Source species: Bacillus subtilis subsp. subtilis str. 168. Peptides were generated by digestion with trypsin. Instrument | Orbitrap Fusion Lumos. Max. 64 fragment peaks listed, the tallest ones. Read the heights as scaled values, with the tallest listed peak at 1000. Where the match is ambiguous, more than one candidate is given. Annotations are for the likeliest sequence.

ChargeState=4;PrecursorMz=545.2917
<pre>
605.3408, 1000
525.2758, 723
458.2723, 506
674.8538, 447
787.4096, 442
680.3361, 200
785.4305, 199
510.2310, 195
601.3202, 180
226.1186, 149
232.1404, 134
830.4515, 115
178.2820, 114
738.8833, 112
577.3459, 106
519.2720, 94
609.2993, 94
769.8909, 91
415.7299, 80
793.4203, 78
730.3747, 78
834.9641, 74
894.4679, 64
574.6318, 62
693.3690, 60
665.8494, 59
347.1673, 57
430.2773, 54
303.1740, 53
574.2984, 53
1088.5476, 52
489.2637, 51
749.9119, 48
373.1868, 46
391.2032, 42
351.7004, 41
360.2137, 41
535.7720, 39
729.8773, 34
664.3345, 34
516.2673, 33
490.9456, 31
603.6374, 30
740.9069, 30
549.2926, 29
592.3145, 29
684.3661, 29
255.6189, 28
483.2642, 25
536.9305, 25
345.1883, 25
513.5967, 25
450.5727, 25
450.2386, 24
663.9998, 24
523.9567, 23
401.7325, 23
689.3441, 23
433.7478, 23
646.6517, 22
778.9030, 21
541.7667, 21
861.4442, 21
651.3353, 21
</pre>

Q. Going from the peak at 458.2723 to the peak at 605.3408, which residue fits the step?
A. A residue mass of 147.0684, that of phenylalanine (F), matches the observed gap of 147.0685.

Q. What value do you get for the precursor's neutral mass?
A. 2177.138 Da [(m/z − 1.00728) × 4].

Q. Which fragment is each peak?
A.
- 605.3408: b(5)
- 525.2758: y(14)+++
- 458.2723: b(4)
- 674.8538: y(12)++
- 787.4096: y(14)++
- 680.3361: y(6)
- 785.4305: b(14)++
- 510.2310: y(4)
- 601.3202: y(11)++
- 226.1186: int PQ
- 232.1404: y(2)
- 830.4515: b(7)
- 738.8833: y(13)++
- 577.3459: a(5)
- 609.2993: y(5)
- 415.7299: b(7)++
- 793.4203: y(7)
- 730.3747: y(13)-NH3++
- 834.9641: b(15)++
- 894.4679: y(8)
- 574.6318: y(15)+++ M+1
- 693.3690: b(12)++
- 665.8494: y(12)-H2O++
- 347.1673: y(3)
- 430.2773: a(4)
- 303.1740: b(5)++
- 574.2984: y(15)+++
- 1088.5476: y(10)
- 489.2637: b(8)++
- 749.9119: b(13)++
- 373.1868: int FPQ
- 351.7004: b(6)++
- 535.7720: y(10)-H2O++
- 729.8773: y(13)-H2O++
- 516.2673: y(9)++
- 740.9069: b(13)-H2O++
- 592.3145: y(11)-H2O++
- 684.3661: b(12)-H2O++
- 255.6189: y(4)++
- 345.1883: b(3)
- 450.5727: y(12)+++ M+1
- 450.2386: y(12)+++
- 523.9567: b(14)+++
- 778.9030: y(14)-NH3++

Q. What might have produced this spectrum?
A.
  RSTIFPQFIGHTIAVYDGR, 0.99

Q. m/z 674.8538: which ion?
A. m/z 674.8538 is assigned as y(12)++, that is, the last 12 residues (FIGHTIAVYDGR), charge 2+.